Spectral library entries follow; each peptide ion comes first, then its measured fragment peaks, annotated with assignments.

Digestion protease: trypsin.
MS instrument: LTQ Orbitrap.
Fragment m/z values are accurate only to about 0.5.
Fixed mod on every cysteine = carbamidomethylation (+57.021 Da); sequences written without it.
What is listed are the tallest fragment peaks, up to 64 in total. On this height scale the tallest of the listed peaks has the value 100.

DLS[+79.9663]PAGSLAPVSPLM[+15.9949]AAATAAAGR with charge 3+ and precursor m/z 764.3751
1116.5 / 6 [y12], 1089.5 / 7, 1088.3 / 20 [b11 or y23^2]
1062.6 / 5, 1059.5 / 4, 1031.1 / 18
1030.4 / 40 [b22^2], 1024.5 / 5, 1014.1 / 4
1013.5 / 4, 1012.9 / 9, 995.1 / 23 [b21^2]
960.3 / 5, 959.4 / 16 [b20^2], 955.6 / 7
951.0 / 7, 950.4 / 19 [b20-H2O^2], 949.0 / 7
942.1 / 5, 924.4 / 5, 923.7 / 6
902.1 / 5, 901.3 / 5, 893.2 / 4 [b9 13C]
892.3 / 23 [b9], 887.7 / 5, 874.5 / 12
873.5 / 6 [b18^2], 864.5 / 6, 855.5 / 4
841.2 / 5, 840.3 / 11, 838.2 / 5
836.2 / 4 [y18^2], 824.8 / 17 [b18-H3PO4^2], 821.3 / 7 [b8]
802.5 / 5 [b16^2], 795.4 / 6 [b9-H3PO4 13C], 794.4 / 30 [b9-H3PO4]
793.8 / 7, 792.7 / 5, 752.6 / 8
744.4 / 5, 702.9 / 8, 701.1 / 54
700.4 / 100 [y15^2], 699.8 / 9, 692.1 / 13
691.4 / 18 [y15-H2O^2], 641.1 / 14, 617.3 / 8 [y7]
611.4 / 6, 610.3 / 11 [b7-H3PO4], 603.0 / 4
602.3 / 24 [y13^2], 593.3 / 6, 559.0 / 6 [y12^2]
549.9 / 8, 546.4 / 9 [y6], 544.8 / 4
486.5 / 5, 445.2 / 10 [y5], 374.4 / 9 [y4]
303.2 / 9 [y3]
Chance of being right: 95%

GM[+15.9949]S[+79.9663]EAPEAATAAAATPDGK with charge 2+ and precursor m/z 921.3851
1472.7 / 18, 1427.9 / 38, 1410.6 / 15
1343.0 / 30, 1341.8 / 24 [y15], 1326.4 / 23
1325.6 / 22 [b14], 1308.3 / 27, 1272.6 / 16
1271.7 / 85, 1270.8 / 76 [y14], 1270.1 / 51
1252.4 / 29, 1237.1 / 17, 1233.7 / 28
1228.0 / 30, 1210.6 / 34, 1191.7 / 15
1183.4 / 37 [b12], 1173.5 / 58 [y13], 1139.5 / 17
1113.2 / 17, 1085.4 / 47, 1067.9 / 16
1045.7 / 15, 1041.5 / 19 [b10], 1013.4 / 34
939.5 / 20, 912.8 / 37 [precursor-H2O^2], 903.9 / 35
902.7 / 65 [y10], 863.6 / 100, 855.6 / 28
851.4 / 44 [b8-H2O], 801.7 / 35 [y9], 771.5 / 20 [b8-H3PO4]
770.9 / 27, 770.3 / 76, 767.5 / 17
763.8 / 25, 730.7 / 47 [y8], 714.4 / 24
659.4 / 69 [y7], 610.4 / 16, 588.4 / 19 [y6]
572.3 / 19 [b5], 570.3 / 35, 518.2 / 22
503.0 / 33, 475.4 / 16 [b5-H3PO4 13C], 474.2 / 59 [b5-H3PO4]
416.2 / 78 [y4], 410.3 / 15, 385.2 / 17
364.2 / 16, 313.7 / 18
Chance of being right: 99%